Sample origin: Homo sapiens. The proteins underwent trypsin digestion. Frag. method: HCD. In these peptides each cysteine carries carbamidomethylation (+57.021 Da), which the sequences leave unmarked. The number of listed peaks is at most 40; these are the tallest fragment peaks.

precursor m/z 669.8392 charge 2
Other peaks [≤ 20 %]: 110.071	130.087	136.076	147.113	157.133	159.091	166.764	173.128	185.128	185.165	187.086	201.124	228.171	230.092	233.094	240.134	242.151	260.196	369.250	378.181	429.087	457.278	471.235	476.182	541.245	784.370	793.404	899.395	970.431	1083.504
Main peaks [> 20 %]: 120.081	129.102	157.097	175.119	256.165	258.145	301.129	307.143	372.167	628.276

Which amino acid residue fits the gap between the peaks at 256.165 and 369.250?
Measured gap 113.085 versus residue mass 113.084: a match to leucine or isoleucine (L/I).

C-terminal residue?
The residue is lysine (K).

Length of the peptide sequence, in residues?
Residue count: 12.

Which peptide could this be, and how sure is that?
  [Carbamyl]-LVLADGVSYACK, 99%

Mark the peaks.
y1 (147.11); y2 (307.14); y3 (378.18); y4 (541.25); y5 (628.28); y7 (784.37); y8 (899.40); y9 (970.43); y10 (1083.50); b1 (157.10); b2 (256.17); b3 (369.25); y1-NH3 (130.09); a1 (129.10); a2 (228.17); internal-LA-CO (157.13); internal-LA (185.13); Imm-Y (136.08)

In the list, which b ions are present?
b1, b2 and b3.